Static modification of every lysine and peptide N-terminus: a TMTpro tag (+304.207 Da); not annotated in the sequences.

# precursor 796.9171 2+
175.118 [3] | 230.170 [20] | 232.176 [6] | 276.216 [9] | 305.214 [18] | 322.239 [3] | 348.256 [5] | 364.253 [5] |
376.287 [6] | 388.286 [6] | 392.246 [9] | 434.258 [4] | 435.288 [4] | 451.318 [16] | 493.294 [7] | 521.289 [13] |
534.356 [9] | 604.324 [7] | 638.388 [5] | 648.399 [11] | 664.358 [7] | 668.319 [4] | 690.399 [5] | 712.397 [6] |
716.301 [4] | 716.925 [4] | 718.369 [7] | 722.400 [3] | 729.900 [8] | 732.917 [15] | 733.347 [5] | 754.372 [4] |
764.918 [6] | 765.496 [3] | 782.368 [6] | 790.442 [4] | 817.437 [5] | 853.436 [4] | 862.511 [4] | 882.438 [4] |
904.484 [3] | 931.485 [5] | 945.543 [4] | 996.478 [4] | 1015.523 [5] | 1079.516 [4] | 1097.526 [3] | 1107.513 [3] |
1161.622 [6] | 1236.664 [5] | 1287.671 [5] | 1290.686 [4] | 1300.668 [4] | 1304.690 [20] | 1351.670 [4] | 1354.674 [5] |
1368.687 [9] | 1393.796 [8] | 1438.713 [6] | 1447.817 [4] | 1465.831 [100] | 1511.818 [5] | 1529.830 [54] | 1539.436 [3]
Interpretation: SEM[+15.9949]NVNM[+15.9949]K
Match confidence: 0.90
PTMs: oxidation on M3 and oxidation on M7
Formula: C53[13C]14H115N13[15N]4O22S2
Precursor error: +0.1 ppm
Intensity explained: 25%
Backbone bonds with an ion: 6 of 7
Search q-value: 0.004
Protein match: Hepatocyte growth factor receptor (Met, P16056)
Location: 33-40
Taxon: Mus musculus
Order not fixed by the main ion series: N6-M7
Annotated peaks: 305.214: whole tag | 451.318: y1 | 521.289: b2 | 648.399: y3-CH4SO | 392.246: b1 | 534.356: y2-CH4SO | 493.294: a2 | 604.324: b3-CH4SO | 718.369: b4-CH4SO | 712.397: y3 | 764.918: parent-CH4SO(2+) | 782.368: b4 | 931.485: b6-CH4SO | 817.437: b5-CH4SO | 364.253: a1 | 754.372: a4 | 668.319: b3

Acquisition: Source species: Mus musculus. Sample conditions: strain: C57BL/6J; genotype: wild type; mixed in run: ages 6, 15, 24 and 30 months. Digestion: trypsin. For these measurements the instrument was Orbitrap Fusion Lumos.